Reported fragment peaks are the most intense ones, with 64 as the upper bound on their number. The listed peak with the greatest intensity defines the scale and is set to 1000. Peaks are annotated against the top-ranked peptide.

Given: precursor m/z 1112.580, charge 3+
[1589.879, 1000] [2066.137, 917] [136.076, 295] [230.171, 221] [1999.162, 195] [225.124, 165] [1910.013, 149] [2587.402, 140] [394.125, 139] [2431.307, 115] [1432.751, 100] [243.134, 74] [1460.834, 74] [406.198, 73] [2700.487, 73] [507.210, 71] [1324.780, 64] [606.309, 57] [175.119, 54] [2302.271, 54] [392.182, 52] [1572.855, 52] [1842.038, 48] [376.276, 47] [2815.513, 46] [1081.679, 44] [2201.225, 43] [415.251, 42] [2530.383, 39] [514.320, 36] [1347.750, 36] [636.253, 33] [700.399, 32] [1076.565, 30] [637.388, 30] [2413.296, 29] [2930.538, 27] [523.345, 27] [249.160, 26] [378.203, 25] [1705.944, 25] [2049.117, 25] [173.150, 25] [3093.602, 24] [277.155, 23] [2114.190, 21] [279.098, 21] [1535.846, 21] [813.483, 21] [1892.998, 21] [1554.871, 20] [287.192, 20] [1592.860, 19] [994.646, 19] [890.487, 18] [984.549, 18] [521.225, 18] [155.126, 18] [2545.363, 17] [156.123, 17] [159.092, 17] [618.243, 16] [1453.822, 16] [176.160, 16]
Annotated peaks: y1 at 376.276 | y2 at 523.345 | y3 at 637.388 | y4 at 994.646 | y5 at 1081.679 | y7 at 1324.780 | y8 at 1453.822 | y9 at 1554.871 | y11 at 1999.162 | y12 at 2114.190 | y13 at 2201.225 | y14 at 2302.271 | y15 at 2431.307 | y16 at 2530.383 | y17 at 2587.402 | y18 at 2700.487 | y19 at 2815.513 | y20 at 2930.538 | y21 at 3093.602 | b2 at 243.134 | b3 at 406.198 | b4 at 521.225 | b5 at 636.253 | y15-H2O at 2413.296 | b2-H2O at 225.124 | b5-H2O at 618.243 | a3 at 378.203 | int(LYD) at 392.182 | int(YDD) at 394.125 | int(LYDD) at 507.210 | imm Y at 136.076 | imm W at 159.092 | cleaved tag at 230.171
Ranking:
1) (ac)-SLYDDLGVETSDSK(tmt)TEGWSK(tmt)NFK(tmt) (99%)
PTMs: acetylation on the N-terminus, a TMT 6/10/11-plex tag on K14, a TMT 6/10/11-plex tag on K20 and a TMT 6/10/11-plex tag on K23 | Formula: C140[13C]12H234N31[15N]3O49 | Share of listed intensity explained: 43% | Backbone bonds with an ion: 19 of 22 | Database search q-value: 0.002 | Neutral mass: 3334.718 Da

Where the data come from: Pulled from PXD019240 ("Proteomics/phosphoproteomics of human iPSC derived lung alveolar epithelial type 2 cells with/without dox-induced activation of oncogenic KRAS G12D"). The sample under study is from Homo sapiens. Digestion protease: trypsin. Recorded on Q Exactive HF-X. Charge deconvolution was applied to those fragments whose charge was readable.